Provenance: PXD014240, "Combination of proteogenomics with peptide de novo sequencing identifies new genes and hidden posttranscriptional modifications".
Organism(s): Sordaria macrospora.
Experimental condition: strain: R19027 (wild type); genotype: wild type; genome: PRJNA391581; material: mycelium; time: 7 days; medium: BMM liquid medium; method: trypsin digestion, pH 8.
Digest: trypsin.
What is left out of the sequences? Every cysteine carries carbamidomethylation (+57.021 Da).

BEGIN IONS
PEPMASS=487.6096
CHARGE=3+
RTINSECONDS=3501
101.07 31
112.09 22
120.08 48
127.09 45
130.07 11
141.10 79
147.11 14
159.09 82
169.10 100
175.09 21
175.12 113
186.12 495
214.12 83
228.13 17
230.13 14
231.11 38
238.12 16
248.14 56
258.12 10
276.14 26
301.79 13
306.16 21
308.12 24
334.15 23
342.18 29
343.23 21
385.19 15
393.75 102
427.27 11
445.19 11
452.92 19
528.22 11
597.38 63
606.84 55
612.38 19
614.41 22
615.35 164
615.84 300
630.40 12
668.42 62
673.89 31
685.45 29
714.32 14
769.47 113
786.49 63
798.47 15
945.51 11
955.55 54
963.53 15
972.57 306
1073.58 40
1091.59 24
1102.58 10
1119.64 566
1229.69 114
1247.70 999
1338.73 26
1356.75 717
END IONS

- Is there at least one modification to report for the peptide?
  Nope.

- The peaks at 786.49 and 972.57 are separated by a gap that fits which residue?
  The gap is 186.08, which matches tryptophan (W), residue mass 186.08.

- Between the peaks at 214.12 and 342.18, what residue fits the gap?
  Gap 128.06: glutamine (Q), residue mass 128.06.

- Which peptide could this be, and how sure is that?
  NVQFWTAGLLRR, 99%

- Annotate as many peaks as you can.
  {"101.07": "immonium Q", "112.09": "immonium R-17", "120.08": "immonium F", "159.09": "immonium W", "175.12": "y1", "186.12": "a2", "214.12": "b2", "228.13": "VQ internal", "248.14": "QF-28 internal", "276.14": "QF internal", "306.16": "FW-28 internal", "334.15": "FW internal", "342.18": "b3", "343.23": "y6^2+", "393.75": "y7^2+", "427.27": "y3-17", "597.38": "y5-17", "614.41": "y5", "615.35": "y10-18^2+", "615.84": "y10-17^2+", "668.42": "y6-17", "673.89": "y11^2+", "685.45": "y6", "769.47": "y7-17", "786.49": "y7", "955.55": "y8-17", "972.57": "y8", "1119.64": "y9", "1229.69": "y10-18", "1247.70": "y10"}

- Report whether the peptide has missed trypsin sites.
  The sequence shows 1: after R11.